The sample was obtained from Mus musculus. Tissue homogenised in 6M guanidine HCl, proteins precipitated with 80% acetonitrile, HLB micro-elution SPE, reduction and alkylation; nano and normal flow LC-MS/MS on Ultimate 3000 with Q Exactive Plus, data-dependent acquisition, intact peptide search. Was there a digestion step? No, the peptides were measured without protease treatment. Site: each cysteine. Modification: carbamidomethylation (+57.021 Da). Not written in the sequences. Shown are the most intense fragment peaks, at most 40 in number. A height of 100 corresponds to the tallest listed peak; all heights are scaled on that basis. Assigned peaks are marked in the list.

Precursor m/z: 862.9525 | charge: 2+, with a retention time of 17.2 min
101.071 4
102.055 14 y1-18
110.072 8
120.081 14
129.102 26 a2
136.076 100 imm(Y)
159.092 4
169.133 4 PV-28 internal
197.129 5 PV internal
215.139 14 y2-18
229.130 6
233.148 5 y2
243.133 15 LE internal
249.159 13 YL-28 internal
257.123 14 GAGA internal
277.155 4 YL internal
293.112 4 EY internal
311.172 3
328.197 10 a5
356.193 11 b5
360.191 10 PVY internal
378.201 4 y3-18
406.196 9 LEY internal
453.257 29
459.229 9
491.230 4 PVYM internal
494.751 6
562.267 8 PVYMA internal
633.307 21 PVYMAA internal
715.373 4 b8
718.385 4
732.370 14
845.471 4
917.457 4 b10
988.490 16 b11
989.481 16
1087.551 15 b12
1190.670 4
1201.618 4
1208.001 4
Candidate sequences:
#1 VGAGAPVYMAAVLEYLT [90%]
Theoretical neutral mass: 1723.8855 Da | Mass error: +2.9 ppm | Matched intensity: 72% | Bond coverage: 6 of 16 | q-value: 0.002